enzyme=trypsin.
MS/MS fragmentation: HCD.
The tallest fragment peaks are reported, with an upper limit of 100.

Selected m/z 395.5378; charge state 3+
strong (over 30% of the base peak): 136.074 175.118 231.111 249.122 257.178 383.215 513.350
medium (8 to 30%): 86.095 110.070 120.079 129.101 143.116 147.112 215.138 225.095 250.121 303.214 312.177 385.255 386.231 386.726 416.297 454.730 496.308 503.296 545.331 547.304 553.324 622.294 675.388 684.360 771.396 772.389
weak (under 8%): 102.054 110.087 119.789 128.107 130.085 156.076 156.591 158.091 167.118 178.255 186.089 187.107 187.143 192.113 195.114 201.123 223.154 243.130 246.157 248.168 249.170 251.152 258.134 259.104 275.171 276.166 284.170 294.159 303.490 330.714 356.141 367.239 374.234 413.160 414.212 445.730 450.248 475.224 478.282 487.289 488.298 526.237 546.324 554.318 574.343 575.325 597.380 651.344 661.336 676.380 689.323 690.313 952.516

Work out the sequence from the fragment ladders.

Precursor: m/z 395.5378; charge: 3+; neutral mass: 1183.592 Da.

With water plus a proton (19.018) as the starting point, the y ladder from the C-terminus reads:
y1 175.118: +156.100 = R
y2 312.177: +137.059 = H
y3 383.215: +71.038 = A
y4 496.308: +113.093 = L/I
y5 553.324: +57.016 = G
y6 684.360: +131.036 = M
y7 771.396: +87.036 = S
Subtracting the last y ion from MH+: 413.20 = a stretch that the mass alone does not identify

From these steps alone: {413.20}SMGLAHR. Leu and Ile weigh the same, so both are written L.

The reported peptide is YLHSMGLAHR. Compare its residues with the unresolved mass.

YLH weighs 413.206, for the gap of 413.20.
Total: 1183.592 Da calculated, 1183.592 Da from the precursor.

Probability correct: 0.99
Matched peaks:
m/z 86.095: Imm-L/I
m/z 110.070: Imm-H
m/z 136.074: Imm-Y
m/z 156.591: y2 2+
m/z 158.091: y1-NH3
m/z 175.118: y1
m/z 192.113: y3 2+
m/z 303.490: y8 3+
m/z 312.177: y2
m/z 356.141: internal HSM
m/z 383.215: y3
m/z 413.160: internal HSMG
m/z 414.212: b3
m/z 445.730: y8-H2O 2+
m/z 454.730: y8 2+
m/z 496.308: y4
m/z 553.324: y5
m/z 684.360: y6
m/z 771.396: y7